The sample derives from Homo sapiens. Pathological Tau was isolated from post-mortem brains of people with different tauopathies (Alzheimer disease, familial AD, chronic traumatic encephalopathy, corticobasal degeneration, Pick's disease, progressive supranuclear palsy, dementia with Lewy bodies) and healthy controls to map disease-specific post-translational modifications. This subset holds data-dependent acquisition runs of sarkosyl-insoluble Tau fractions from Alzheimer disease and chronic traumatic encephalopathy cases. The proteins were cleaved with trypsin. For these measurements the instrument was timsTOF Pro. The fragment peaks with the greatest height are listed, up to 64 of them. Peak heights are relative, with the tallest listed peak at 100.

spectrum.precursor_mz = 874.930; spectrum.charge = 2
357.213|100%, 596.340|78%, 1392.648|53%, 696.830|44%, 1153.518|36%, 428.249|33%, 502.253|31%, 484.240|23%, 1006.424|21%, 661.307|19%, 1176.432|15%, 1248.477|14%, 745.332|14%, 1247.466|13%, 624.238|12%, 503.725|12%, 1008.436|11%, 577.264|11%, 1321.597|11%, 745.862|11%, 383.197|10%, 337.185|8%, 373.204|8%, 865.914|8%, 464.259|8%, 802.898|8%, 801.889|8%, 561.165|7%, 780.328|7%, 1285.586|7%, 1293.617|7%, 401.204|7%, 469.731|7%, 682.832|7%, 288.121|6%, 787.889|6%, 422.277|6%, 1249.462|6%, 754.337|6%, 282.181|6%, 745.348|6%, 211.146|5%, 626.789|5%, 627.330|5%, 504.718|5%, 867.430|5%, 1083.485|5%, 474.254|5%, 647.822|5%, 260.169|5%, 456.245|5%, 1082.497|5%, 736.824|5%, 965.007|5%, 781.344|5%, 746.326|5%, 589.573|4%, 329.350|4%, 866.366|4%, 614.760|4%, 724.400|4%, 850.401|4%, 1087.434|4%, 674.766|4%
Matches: {"LNVHYHC[Propionamide]SGAPAAPLQ": "confident, 99%"}
Modifications: propionamide on C7; Calculated monoisotopic mass: 1747.8464 Da; Backbone bonds with an ion: 9 of 15; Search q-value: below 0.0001; Protein match: Calcium/calmodulin-dependent protein kinase type II subunit gamma (CAMK2G, Q13555); Protein positions: 543-558; Taxon: Homo sapiens; Neutral mass: 1747.845 Da; Termini: one end was not made by the enzyme; Order taken from the database: L1-H4, H6-S8, P11-A12
Peaks accounted for: 282.181 internal APL, 337.185 internal PAAP, 357.213 y(3)+, 428.249 y(4)+, 464.259 b(4)+, 504.718 b(8)-NH3++, 577.264 b(10)++, 596.340 y(6)+, 627.330 b(5)+, 661.307 b(12)++, 696.830 b(13)++, 724.400 y(8)+, 745.348 b(14)++, 801.889 b(15)++, 865.914 precursor-H2O++, 1008.436 b(8)-NH3+, 1082.497 b(9)+, 1153.518 b(10)+, 1285.586 y(12)+, 1293.617 a(12)+, 1321.597 b(12)+, 1392.648 b(13)+